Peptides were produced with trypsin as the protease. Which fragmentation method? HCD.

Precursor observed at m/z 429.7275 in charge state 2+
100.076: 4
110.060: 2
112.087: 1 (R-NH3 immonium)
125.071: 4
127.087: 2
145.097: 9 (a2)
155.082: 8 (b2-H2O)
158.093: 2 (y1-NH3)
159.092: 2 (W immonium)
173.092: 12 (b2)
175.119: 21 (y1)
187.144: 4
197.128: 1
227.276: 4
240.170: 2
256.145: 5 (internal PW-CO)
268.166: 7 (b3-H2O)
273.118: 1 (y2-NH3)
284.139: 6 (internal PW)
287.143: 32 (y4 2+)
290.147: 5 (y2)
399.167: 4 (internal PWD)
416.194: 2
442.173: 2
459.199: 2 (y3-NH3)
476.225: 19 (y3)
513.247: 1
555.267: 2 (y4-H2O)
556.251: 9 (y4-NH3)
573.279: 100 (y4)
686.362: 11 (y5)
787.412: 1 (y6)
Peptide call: ATIPWDR (0.99)
Precursor mass error: +1.0 ppm
Matched intensity: 91%
Bonds covered: 6 of 6
Residues the ladder does not order: none